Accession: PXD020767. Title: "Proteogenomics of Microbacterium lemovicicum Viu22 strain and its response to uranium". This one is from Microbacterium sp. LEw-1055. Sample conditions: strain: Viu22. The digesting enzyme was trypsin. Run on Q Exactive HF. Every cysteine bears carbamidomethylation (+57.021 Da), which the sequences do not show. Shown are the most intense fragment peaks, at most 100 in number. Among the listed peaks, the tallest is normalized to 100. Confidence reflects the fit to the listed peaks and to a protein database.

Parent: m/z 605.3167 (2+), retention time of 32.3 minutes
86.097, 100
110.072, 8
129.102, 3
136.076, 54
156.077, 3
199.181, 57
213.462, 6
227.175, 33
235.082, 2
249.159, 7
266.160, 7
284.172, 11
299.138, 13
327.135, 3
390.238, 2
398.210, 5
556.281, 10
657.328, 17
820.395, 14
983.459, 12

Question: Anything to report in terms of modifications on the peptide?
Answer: No modifications to list.

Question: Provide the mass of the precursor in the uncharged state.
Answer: Neutral mass: 1208.619 Da; formula: (m/z − 1.00728) × 2.

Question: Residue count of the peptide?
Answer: It has 10 residues.

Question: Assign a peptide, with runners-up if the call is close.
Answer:
#1 ILYYTGTNHK (very high, 99%)

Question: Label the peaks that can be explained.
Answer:
mz,ion
284.172,y2 +HK
398.210,y3 +N
556.281,y5 +GT
657.328,y6 +T
820.395,y7 +Y
983.459,y8 +Y
227.175,b2 +IL
390.238,b3 +Y
129.102,y1-H2O
266.160,y2-H2O
199.181,a2
299.138,int(YY-CO)
327.135,int(YY)
86.097,imm(L/I)
110.072,imm(H)
136.076,imm(Y)

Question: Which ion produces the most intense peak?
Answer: m/z 86.097 is due to imm(L/I), that is, the immonium ion of leucine or isoleucine.

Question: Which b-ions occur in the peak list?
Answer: b2 and b3.

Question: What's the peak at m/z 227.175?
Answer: The ion at m/z 227.175 is b2, corresponding to the first 2 residues (IL), charge 1+.

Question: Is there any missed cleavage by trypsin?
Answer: Missed sites: 0.